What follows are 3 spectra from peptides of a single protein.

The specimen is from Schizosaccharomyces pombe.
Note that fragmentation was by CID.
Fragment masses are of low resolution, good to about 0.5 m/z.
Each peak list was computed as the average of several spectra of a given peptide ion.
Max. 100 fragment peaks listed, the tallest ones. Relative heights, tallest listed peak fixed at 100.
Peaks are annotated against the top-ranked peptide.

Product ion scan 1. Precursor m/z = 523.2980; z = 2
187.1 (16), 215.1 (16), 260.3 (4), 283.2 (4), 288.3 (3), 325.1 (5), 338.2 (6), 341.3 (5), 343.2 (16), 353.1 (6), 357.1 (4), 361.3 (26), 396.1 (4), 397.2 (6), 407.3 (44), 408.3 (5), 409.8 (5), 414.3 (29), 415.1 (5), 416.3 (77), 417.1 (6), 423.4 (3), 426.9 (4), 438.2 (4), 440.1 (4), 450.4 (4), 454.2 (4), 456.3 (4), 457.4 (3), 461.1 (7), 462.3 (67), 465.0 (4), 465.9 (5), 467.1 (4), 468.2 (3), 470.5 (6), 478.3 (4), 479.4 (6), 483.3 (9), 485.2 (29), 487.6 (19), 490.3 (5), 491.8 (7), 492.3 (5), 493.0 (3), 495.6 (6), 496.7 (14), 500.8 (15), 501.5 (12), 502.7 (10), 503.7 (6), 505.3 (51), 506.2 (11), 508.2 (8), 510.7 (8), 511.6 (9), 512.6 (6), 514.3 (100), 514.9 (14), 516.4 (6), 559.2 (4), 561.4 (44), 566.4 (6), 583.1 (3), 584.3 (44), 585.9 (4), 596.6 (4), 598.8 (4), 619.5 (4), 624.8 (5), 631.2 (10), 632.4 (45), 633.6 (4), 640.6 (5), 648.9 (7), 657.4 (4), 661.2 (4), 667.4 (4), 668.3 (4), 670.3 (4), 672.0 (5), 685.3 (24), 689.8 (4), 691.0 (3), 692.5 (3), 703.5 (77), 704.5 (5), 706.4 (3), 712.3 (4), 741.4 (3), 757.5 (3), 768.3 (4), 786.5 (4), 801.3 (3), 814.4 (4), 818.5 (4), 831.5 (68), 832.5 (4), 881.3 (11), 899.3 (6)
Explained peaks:
a2: 187.1
b2: 215.1
y2: 260.3
b3-H2O: 325.1
b3: 343.2
y3: 361.3
b4-H2O: 396.1
b4-NH3: 397.2
b4: 414.3
b4 isotope: 415.1
y8++: 416.3
y4: 462.3
b5: 485.2
prec-H2O++: 514.3
y5: 561.4
b6: 584.3
y6: 632.4
y6 isotope: 633.6
b7-H2O: 667.4
b7: 685.3
y7: 703.5
y7 isotope: 704.5
b8: 786.5
y8: 831.5
y8 isotope: 832.5
Peptide call: DVQAAVTTIK
Confidence: 0.99

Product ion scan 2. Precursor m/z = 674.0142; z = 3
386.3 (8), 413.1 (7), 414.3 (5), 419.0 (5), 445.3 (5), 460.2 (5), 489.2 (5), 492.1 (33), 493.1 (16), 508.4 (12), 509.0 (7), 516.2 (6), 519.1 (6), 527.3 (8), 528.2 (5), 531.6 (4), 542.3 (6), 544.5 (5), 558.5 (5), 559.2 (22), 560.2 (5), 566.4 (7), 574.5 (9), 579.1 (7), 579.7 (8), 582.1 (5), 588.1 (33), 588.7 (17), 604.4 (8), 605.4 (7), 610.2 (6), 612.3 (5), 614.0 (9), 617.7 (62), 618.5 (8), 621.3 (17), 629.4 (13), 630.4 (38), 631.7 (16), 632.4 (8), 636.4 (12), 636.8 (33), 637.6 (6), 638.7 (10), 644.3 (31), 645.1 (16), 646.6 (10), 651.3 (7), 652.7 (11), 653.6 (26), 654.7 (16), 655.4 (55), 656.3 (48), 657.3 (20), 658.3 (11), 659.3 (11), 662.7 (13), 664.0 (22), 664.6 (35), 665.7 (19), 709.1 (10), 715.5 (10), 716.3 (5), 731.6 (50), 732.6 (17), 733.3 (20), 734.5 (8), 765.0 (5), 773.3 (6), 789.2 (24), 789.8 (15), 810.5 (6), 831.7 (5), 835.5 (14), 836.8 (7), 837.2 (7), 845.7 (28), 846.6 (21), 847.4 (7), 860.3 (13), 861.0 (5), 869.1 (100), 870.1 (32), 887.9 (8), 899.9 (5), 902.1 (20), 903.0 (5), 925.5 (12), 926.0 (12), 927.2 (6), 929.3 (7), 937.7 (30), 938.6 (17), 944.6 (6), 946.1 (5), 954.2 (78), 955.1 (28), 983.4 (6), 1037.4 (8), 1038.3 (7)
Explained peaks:
y4: 460.2
y9++ or b13+++: 492.1
b5: 559.2
b5 isotope: 560.2
b10++: 588.1
y6: 604.4
y16+++: 617.7
b11++: 644.3
y12++: 653.6
b12++: 709.1
y13++: 731.6
y7: 733.3
y14++: 789.2
b15++: 845.7
y15++: 869.1
b16++: 902.1
y16++: 925.5
b17++: 937.7
y17++: 954.2
y9: 983.4
b9: 1037.4
Peptide call: IGIC[Carbamidomethyl]DRPPQHIEGSEIAK
Confidence: 0.99

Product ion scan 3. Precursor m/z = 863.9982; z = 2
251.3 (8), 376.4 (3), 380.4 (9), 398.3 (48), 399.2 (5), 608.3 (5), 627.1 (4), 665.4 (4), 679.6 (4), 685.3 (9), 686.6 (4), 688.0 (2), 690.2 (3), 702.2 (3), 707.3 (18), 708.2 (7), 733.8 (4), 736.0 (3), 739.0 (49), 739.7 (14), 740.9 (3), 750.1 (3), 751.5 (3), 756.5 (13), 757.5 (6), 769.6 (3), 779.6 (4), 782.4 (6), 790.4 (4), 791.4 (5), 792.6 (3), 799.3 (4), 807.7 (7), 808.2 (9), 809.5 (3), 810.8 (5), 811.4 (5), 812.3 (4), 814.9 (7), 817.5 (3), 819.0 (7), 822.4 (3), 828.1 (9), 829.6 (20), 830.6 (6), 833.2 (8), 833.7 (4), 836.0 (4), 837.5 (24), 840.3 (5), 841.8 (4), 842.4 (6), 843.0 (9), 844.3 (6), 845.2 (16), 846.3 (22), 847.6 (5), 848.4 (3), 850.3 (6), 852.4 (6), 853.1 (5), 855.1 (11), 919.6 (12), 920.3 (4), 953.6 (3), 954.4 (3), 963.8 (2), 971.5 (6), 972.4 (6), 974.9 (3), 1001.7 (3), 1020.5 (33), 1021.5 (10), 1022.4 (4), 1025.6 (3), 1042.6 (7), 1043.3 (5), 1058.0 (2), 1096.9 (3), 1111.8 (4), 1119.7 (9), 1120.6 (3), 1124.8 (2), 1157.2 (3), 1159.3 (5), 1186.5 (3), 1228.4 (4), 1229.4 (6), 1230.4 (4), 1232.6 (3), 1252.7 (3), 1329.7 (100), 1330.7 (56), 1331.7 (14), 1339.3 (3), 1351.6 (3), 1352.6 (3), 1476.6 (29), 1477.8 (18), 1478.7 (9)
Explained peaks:
b2: 251.3
b3: 398.3
b3 isotope: 399.2
b5: 608.3
y7: 685.3
b6: 707.3
b6 isotope: 708.2
y14++: 739.0
y8: 756.5
y8 isotope: 757.5
b7-H2O: 790.4
b7: 808.2
prec-H2O++: 855.1
y9: 919.6
b8-H2O: 953.6
b8: 971.5
y10: 1020.5
y10 isotope: 1021.5
b9: 1042.6
y11: 1119.7
y11 isotope: 1120.6
y12: 1232.6
b11: 1252.7
y13: 1329.7
y13 isotope: 1330.7
b12: 1351.6
b12 isotope: 1352.6
y14: 1476.6
Peptide call: IHFPLVTYAPIVSAAK
Confidence: 0.99

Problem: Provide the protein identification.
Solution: Tubulin alpha-2 chain (tub1, P04689).

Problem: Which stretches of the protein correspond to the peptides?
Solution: IHFPLVTYAPIVSAAK (265-280), DVQAAVTTIK (327-336), IGICDRPPQHIEGSEIAK (353-370).

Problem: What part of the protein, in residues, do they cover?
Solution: Of 449 residues, they cover 44 (10%).